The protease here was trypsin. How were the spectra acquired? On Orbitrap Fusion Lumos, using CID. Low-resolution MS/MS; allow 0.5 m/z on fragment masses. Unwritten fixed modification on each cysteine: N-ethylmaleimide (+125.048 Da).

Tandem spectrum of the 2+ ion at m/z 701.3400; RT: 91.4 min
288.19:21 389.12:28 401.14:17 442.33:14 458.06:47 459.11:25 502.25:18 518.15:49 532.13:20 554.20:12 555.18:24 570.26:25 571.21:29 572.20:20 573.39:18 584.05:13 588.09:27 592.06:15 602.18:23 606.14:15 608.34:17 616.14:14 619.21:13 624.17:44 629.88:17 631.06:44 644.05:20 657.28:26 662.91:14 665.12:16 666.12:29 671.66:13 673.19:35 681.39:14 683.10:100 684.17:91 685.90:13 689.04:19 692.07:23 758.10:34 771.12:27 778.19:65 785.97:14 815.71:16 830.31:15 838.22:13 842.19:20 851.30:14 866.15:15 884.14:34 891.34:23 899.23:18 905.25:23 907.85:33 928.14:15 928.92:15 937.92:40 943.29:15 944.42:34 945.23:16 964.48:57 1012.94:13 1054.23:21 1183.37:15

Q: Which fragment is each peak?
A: 389.12 -> y3 +VDR, 518.15 -> y4 +E, 631.06 -> y5 +I, 778.19 -> y6 +F, 891.34 -> y7 +L, 1054.23 -> y8 +Y, 1183.37 -> y9 +E, 624.17 -> b5, 771.12 -> b6 +F, 884.14 -> b7 +I, 606.14 -> b5-H2O, 692.07 -> precursor-H2O²⁺

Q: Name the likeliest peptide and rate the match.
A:
- SMEYLFIEVDR	99%

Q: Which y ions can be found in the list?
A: y3, y4, y5, y6, y7, y8 and y9.

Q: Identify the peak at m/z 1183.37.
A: That peak, m/z 1183.37, is y9: the last 9 residues (EYLFIEVDR), charge 1+.